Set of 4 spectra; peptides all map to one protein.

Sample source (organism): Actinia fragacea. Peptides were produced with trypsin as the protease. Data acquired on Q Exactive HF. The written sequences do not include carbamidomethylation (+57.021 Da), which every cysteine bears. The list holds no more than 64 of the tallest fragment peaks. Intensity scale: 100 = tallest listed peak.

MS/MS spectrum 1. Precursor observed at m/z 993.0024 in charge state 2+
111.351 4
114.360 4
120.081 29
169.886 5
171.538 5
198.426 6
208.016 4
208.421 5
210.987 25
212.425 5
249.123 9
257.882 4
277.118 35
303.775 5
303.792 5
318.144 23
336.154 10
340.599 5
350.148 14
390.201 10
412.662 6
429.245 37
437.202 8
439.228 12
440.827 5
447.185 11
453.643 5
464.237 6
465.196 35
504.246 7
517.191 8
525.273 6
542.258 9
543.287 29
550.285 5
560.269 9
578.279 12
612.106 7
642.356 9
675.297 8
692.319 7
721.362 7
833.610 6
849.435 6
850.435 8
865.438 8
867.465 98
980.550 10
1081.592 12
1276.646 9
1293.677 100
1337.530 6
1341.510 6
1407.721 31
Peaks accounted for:
429.245  y4
543.287  y5
642.356  y6
867.465  y8
980.550  y9
1081.592  y10
1293.677  y12
1407.721  y13
336.154  b3
465.196  b4
578.279  b5
692.319  b6
850.435  y8-NH3
1276.646  y12-NH3
318.144  b3-H2O
447.185  b4-H2O
560.269  b5-H2O
675.297  b6-NH3
437.202  a4
550.285  a5
249.123  TF internal
277.118  FE internal
390.201  FEL internal
439.228  PQVN internal
504.246  FELN internal
120.081  immonium F
Leading candidate: STFELNPDTLPQVNPNAK
Posterior probability: 0.99

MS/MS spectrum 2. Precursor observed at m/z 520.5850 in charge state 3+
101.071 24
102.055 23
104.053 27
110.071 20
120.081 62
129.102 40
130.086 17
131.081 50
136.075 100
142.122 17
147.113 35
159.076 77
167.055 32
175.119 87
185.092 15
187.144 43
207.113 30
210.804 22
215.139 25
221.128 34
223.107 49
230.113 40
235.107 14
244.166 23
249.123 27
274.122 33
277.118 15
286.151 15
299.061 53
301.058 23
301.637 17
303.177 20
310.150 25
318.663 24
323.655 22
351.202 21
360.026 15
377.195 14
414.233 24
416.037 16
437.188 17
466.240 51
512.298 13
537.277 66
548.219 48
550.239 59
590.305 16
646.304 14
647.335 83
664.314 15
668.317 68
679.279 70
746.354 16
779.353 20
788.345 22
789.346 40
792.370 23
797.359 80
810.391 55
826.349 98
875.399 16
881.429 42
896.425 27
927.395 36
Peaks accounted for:
175.119  y1
303.177  y2
466.240  y3
537.277  y4
668.317  y5
797.359  y6
896.425  y7
437.188  b4
664.314  b6
286.151  y2-NH3
779.353  y6-H2O
548.219  b5-NH3
274.122  b5-H2O^2
646.304  b6-H2O
323.655  b6-H2O^2
746.354  b7-NH3
875.399  b8-NH3
101.071  a1
102.055  immonium E
104.053  immonium M
110.071  immonium H
136.075  immonium Y
Leading candidate: QGNHQVVEMAYQR
Posterior probability: 0.99

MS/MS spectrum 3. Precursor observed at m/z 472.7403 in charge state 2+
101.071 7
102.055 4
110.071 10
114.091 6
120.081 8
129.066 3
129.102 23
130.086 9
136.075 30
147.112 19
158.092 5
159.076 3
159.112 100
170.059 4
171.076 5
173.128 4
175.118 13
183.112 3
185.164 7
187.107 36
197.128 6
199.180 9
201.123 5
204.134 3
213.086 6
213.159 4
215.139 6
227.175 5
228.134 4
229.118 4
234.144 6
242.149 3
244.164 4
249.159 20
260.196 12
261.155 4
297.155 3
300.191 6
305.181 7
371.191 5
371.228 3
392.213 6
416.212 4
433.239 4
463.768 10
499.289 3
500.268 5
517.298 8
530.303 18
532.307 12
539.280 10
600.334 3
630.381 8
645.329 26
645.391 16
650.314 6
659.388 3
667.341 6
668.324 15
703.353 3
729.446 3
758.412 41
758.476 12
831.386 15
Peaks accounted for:
147.112  y1
234.144  y2
392.213  y4
539.280  y5
668.324  y6
831.386  y7
129.102  y1-H2O
130.086  y1-NH3
650.314  y6-H2O
249.159  a2
102.055  immonium E
120.081  immonium F
136.075  immonium Y
Leading candidate: IYEFGTSK
Posterior probability: 0.99

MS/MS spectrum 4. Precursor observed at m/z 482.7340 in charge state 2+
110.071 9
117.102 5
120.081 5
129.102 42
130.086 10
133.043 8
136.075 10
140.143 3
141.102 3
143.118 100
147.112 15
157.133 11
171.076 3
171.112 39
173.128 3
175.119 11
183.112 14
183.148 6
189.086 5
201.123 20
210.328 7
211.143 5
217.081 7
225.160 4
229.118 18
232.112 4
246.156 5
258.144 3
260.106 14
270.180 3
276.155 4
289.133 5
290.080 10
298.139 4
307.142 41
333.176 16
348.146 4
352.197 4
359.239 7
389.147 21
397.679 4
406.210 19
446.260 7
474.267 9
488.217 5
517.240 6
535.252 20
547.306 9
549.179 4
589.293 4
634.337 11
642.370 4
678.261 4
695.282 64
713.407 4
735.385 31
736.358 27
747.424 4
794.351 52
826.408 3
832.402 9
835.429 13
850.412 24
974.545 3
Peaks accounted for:
147.112  y1
307.142  y2
406.210  y3
535.252  y4
695.282  y5
348.146  y5^2
794.351  y6
397.679  y6^2
171.112  b2
270.180  b3
129.102  y1-H2O
130.086  y1-NH3
289.133  y2-H2O
517.240  y4-H2O
678.261  y5-NH3
143.118  a2
232.112  VC-CO internal
260.106  VC internal
290.080  CE internal
389.147  VCE internal
488.217  VCEV internal
549.179  CEVC internal
133.043  immonium C(cam)
Leading candidate: GIVCEVCK
Posterior probability: 0.99
Apparently also in the isolation window: LDTSTLGEK (2+, m/z 482.25): b2 229.118, y2 276.155, y3 333.176, y4 446.260, y5 547.306, y6 634.337, y7 735.385, y8 850.412

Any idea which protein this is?
Coatomer subunit alpha (LOC116294130, A0A6P8HXX5, Actinia tenebrosa).

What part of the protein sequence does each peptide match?
IYEFGTSK (345-352), QGNHQVVEMAYQR (687-699), STFELNPDTLPQVNPNAK (779-796), GIVCEVCK (1198-1205).

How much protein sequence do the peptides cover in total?
Sequence coverage: 47/1224 residues, 4%.